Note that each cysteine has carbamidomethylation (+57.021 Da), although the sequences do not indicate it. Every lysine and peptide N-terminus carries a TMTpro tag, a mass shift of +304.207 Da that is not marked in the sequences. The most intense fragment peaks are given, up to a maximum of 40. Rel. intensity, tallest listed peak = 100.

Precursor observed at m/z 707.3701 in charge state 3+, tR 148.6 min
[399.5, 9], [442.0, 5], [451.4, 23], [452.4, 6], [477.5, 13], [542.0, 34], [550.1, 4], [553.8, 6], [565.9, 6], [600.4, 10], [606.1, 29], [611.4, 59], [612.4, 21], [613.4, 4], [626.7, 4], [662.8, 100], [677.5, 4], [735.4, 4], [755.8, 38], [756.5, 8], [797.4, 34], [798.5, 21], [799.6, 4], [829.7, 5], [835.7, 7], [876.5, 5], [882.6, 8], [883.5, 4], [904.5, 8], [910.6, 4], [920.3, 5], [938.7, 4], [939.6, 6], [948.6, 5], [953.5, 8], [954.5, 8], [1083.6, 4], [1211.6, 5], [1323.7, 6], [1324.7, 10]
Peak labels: y3^2 (399.5); y1 (451.4); y1 M+1 (452.4); b6^2 (477.5); b7^2 (542.0); b8^2 (606.1); y2 (611.4); y2 M+1 (612.4); b9^2 (662.8); b4 (735.4); b10^2 (755.8); y3 (797.4); y3 M+1 (798.5); b5 (882.6); b5 M+1 (883.5); y4 (910.6); b6 (953.5); b9 (1323.7)
Best match: SDLDFAEQLWCK
Chance of being right: 0.99
Modified residues: only the fixed ones
Chemical formula: C83[13C]14H148N18[15N]4O28S
Precursor error: -1.0 ppm
Matched intensity: 77%
Bond coverage: 8 of 11
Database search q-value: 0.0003
Source protein: Protein zwilch homolog (ZWILCH, Q9H900)
Taxon: Homo sapiens
Observed mass: 2119.088 Da
Order taken from the database: S1-D4

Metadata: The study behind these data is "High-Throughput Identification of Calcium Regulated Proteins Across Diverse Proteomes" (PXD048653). This one is from Homo sapiens. Digested with trypsin. The instrument in this experiment was Orbitrap Eclipse; ions were fragmented by CID. Fragment masses are of low resolution, good to about 0.5 m/z.